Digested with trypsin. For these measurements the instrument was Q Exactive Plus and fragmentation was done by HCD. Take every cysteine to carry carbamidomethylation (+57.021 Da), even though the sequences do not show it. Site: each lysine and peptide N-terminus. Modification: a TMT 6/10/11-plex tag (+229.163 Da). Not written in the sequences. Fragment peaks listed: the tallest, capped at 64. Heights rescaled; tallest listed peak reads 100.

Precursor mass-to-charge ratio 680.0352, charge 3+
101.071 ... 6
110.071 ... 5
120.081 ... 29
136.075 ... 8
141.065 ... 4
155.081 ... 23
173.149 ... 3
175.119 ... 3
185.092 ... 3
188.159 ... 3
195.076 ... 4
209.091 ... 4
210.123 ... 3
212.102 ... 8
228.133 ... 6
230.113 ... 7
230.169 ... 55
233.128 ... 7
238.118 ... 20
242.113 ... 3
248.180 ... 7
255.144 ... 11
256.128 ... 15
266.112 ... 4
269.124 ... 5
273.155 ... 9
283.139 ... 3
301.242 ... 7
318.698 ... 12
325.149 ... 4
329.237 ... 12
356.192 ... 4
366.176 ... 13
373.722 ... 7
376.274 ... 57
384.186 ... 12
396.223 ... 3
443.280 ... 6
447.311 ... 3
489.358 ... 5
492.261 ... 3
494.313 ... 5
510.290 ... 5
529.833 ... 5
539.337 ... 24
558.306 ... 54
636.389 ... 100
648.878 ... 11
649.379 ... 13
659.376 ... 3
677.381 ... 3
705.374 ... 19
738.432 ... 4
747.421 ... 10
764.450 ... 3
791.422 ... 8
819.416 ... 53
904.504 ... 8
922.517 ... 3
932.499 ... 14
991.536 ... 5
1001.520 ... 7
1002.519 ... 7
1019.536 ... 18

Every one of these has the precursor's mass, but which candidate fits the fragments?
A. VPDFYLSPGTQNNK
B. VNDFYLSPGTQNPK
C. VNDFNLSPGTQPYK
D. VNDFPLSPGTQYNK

Chosen: C (VNDFNLSPGTQPYK).

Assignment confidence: 0.99
Fragment assignments:
376.274 → y1
539.337 → y2
636.389 → y3
318.698 → y3++
764.450 → y4
922.517 → y6
510.290 → y7++
329.237 → b1
443.280 → b2
558.306 → b3
705.374 → b4
819.416 → b5
932.499 → b6
1019.536 → b7
747.421 → y4-NH3
904.504 → y6-H2O
1001.520 → b7-H2O
301.242 → a1
677.381 → a4
791.422 → a5
991.536 → a7
155.081 → int. PG
185.092 → int. SP
212.102 → int. TQ-H2O
228.133 → int. NL
230.113 → int. TQ
238.118 → int. PGT-H2O
242.113 → int. SPG
256.128 → int. PGT
384.186 → int. PGTQ
101.071 → Q immonium
120.081 → F immonium
136.075 → Y immonium
230.169 → tag ion
1002.519 → b7-H2O iso1